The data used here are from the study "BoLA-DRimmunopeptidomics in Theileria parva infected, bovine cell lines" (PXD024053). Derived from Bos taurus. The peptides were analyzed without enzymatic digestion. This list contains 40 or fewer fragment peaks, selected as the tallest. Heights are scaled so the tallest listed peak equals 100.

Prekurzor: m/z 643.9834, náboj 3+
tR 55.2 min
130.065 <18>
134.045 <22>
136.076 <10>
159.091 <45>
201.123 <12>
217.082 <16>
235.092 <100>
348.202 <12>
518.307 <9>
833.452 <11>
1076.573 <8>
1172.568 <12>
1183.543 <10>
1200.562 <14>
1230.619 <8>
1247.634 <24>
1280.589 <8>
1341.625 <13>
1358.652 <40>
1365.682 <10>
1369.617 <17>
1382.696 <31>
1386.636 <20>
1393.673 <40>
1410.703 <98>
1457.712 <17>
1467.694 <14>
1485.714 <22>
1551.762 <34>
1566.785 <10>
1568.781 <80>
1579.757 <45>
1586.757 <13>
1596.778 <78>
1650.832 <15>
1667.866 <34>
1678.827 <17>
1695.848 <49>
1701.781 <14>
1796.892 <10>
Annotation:
134.045  y1
235.092  y2
348.202  b3
518.307  b5
833.452  b8
1076.573  b10
1247.634  b12
1410.703  b13
1596.778  b14
1695.848  b15
1796.892  b16
217.082  y2-18
1701.781  y15-18
1230.619  b12-17
1393.673  b13-17
1579.757  b14-17
1678.827  b15-17
1382.696  a13
1568.781  a14
201.123  int(LS)
136.076  immonium Y
159.091  immonium W
Candidates, best first:
  LPHGLSIDKDGNYWVTD (confidence 0.99)
PTMs: none
Molecular formula: C87H128N22O28
Theoretical neutral mass: 1928.9268 Da
Error: +0.8 ppm
Intensity explained: 70%
Bond coverage: 9 of 16
Species: Bos taurus
Measured neutral mass: 1928.928 Da